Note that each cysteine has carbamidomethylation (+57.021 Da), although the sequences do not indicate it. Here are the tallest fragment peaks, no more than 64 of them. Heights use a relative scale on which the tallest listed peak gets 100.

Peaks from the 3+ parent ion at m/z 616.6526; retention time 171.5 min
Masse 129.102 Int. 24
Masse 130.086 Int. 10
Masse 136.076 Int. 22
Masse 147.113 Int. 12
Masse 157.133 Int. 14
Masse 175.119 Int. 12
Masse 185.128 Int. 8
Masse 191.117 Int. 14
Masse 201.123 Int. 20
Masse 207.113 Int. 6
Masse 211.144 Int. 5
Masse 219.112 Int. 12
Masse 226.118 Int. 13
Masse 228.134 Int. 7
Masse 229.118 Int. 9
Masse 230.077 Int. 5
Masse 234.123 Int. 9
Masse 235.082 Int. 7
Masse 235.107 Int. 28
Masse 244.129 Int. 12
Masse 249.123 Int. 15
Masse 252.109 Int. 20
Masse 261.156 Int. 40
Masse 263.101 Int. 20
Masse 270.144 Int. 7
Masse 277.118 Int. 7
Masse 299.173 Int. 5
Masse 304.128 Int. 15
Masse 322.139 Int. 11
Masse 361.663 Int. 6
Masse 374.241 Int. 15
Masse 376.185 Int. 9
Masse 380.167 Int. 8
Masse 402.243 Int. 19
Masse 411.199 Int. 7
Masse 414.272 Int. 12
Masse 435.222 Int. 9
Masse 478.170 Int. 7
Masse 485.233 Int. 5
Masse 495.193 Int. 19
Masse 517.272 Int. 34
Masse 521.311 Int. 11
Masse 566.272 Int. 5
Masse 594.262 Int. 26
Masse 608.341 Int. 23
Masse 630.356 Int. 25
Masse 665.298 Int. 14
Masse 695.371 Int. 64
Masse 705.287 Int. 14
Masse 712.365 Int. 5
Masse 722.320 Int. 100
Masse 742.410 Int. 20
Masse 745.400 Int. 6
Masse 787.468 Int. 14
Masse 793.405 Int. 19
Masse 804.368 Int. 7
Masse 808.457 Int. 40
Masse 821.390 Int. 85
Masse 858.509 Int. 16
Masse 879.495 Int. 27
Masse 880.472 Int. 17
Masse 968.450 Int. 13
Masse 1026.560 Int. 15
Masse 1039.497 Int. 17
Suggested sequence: NHQDVAGVFALSSFLNK picked at isotope +1
Conf.: 90%
Elemental formula: C83H127N23O25; Share of listed intensity explained: 71%; Bond coverage: 15 of 16; Order not shown by the fragments: N1-H2
Explained peaks: 129.102 [y1-H2O], 130.086 [y1-NH3], 147.113 [y1], 157.133 [int(AL-CO)], 185.128 [int(AL)], 191.117 [int(FA-CO)], 201.123 [int(LS)], 207.113 [int(SF-CO)], 219.112 [int(FA)], 228.134 [int(LN)], 235.082 [b2-NH3], 235.107 [int(SF)], 244.129 [y2-NH3], 252.109 [b2], 261.156 [y2], 304.128 [int(SSF-H2O)], 322.139 [int(SSF)], 361.663 [b7++], 374.241 [y3], 380.167 [b3], 411.199 [b8++], 435.222 [int(LSSF)], 478.170 [b4-NH3], 495.193 [b4], 521.311 [y4], 566.272 [a5], 594.262 [b5], 608.341 [y5], 665.298 [b6], 695.371 [y6], 705.287 [b7-NH3], 722.320 [b7], 804.368 [b8-NH3], 808.457 [y7], 821.390 [b8], 879.495 [y8], 968.450 [b9], 1026.560 [y9], 1039.497 [b10]

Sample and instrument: The origin of the sample is Homo sapiens. Experimental condition: material: colon mucosa biopsy; clinical group: rheumatoid arthritis, gastrointestinal healthy; method: label-free LC-MS/MS, Q Exactive Plus, positive DDA. The digestion used trypsin. The data were collected using HCD fragmentation.